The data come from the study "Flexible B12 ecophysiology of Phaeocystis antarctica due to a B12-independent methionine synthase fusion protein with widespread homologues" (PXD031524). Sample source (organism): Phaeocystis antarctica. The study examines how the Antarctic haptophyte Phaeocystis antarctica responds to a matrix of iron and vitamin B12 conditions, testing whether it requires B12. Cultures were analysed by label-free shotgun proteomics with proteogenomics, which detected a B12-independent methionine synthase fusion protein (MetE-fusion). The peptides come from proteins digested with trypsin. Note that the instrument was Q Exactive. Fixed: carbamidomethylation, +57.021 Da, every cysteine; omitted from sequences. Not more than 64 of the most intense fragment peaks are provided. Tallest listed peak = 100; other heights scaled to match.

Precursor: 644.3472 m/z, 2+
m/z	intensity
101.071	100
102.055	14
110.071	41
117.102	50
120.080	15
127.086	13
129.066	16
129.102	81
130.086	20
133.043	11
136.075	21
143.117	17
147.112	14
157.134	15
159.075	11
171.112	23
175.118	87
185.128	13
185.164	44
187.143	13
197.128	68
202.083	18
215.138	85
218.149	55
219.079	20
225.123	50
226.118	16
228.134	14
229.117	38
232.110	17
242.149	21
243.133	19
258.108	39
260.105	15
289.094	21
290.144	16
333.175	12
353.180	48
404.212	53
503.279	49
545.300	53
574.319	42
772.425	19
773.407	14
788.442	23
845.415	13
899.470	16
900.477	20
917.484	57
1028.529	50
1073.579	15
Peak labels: 147.112: y1 +K; 218.149: y2 +A; 333.175: y3 +D; 404.212: y4 +A; 503.279: y5 +V; 574.319: y6 +A; 788.442: y8 +TL; 917.484: y9 +E; 243.133: b2 +EL; 129.102: y1-H2O; 130.086: y1-NH3; 899.470: y9-H2O; 1028.529: y10-NH3; 225.123: b2-H2O; 353.180: b3-H2O; 102.055: a1; 215.138: a2; 242.149: internal-AVA; 258.108: internal-ADA; 101.071: imm(Q)
Peptide call: ELQETLAVADAK, probable
Modifications: none; Molecular formula: C55H94N14O21; Theoretical neutral mass: 1286.6718 Da; Cleavages seen: 9 of 11; Species: Phaeocystis antarctica; Measured neutral mass: 1286.680 Da